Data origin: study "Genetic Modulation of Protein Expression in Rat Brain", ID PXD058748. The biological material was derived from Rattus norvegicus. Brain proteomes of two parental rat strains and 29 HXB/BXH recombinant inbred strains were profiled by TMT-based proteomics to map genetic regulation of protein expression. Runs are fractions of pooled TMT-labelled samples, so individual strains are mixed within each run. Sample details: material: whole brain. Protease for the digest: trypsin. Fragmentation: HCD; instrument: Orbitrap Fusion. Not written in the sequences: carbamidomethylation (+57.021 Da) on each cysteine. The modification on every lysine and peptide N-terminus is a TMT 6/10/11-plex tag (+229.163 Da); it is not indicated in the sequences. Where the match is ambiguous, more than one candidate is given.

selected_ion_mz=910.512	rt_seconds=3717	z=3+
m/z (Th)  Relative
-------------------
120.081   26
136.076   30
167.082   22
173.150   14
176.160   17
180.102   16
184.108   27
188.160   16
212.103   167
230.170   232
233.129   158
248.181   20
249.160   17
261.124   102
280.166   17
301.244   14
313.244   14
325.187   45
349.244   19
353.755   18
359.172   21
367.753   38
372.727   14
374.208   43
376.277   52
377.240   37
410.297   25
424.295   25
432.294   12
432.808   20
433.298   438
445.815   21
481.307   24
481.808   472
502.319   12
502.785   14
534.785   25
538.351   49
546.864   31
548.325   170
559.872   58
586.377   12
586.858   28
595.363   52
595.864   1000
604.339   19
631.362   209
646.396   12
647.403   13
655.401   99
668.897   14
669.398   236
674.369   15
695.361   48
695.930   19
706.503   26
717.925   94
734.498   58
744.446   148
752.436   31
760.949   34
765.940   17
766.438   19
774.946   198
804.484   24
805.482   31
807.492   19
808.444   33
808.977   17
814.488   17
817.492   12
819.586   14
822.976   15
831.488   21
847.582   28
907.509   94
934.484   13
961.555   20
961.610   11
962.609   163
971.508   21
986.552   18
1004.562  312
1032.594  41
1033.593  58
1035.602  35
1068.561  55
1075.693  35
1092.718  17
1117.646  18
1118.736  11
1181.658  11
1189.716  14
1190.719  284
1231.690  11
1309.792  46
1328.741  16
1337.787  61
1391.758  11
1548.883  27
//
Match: FKLDLDFPNLPYLM(ox)DGK
Probability correct: 0.99
Chemical formula: C120[13C]12H204N23[15N]3O33S
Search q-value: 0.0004
Source protein: Glutathione S-transferase Mu 5 (Gstm5, Q9Z1B2)
Observed mass: 2728.514 Da
Order taken from the database: none
Identified fragments: F immonium at 120.081, Y immonium at 136.076, internal PN-CO at 184.108, internal PN at 212.103, tag ion at 230.170, internal PY-CO at 233.129, internal PY at 261.124, internal PNL at 325.187, a1 at 349.244, internal FPN at 359.172, b2 2+ at 367.753, internal LPY at 374.208, y1 at 376.277, b1 at 377.240, b3 2+ at 424.295, y2 at 433.298, b4 2+ at 481.808, y7-CH4SO 2+ at 502.785, y7 2+ at 534.785, b5 2+ at 538.351, y3 at 548.325, internal KLD at 586.377, b6-H2O 2+ at 586.858, b6 2+ at 595.864, y4-CH4SO at 631.362, b7 2+ at 669.398, y4 at 695.361, a2 at 706.503, b8 2+ at 717.925, b2 at 734.498, y5-CH4SO at 744.446, b9-H2O 2+ at 765.940, b9-NH3 2+ at 766.438, b9 2+ at 774.946, y5 at 808.444, a3 at 819.586, b10-NH3 2+ at 822.976, b10 2+ at 831.488, b3 at 847.582, y6-CH4SO at 907.509, b12 2+ at 961.555, b4 at 962.609, y6 at 971.508, y7-CH4SO at 1004.562, y7 at 1068.561, b5 at 1075.693, y8-CH4SO at 1117.646, b6 at 1190.719, y9-CH4SO at 1231.690, a7 at 1309.792, y10-CH4SO at 1328.741, b7 at 1337.787, b9 at 1548.883